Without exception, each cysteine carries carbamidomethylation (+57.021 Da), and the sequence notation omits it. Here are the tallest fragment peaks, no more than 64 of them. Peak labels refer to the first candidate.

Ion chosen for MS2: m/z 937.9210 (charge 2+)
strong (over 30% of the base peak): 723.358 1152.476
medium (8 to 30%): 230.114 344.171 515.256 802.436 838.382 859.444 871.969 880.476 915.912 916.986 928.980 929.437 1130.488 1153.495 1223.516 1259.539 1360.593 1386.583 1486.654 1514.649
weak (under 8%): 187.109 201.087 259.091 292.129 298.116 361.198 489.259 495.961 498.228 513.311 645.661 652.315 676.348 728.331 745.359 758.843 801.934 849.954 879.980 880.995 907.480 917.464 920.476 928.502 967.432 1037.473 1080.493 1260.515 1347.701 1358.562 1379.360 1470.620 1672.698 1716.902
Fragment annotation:
361.198: y2
489.259: y3
652.315: y4
723.358: y5
838.382: y6
967.432: y7
1130.488: y8
1259.539: y9
1360.593: y10
758.843: y11^2+
230.114: b3
515.256: b5
745.359: b7
1037.473: b9
1152.476: b10
1223.516: b11
1386.583: b12
1514.649: b13
344.171: y2-17
498.228: b5-17
728.331: b7-17
1486.654: a13
201.087: int AE
292.129: int YQ
Assignment: TGAERTEYEDAYQWR - near certain, 99%
Modifications: none | Elemental formula: C81H115N23O29 | Matched intensity: 60% | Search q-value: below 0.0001 | Protein's organism: Leishmania mexicana

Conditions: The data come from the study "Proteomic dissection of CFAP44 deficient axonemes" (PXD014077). Material from Leishmania mexicana MHOM/GT/2001/U1103 was analysed. The digest was prepared with trypsin. MS instrument: Q Exactive | fragmentation: HCD.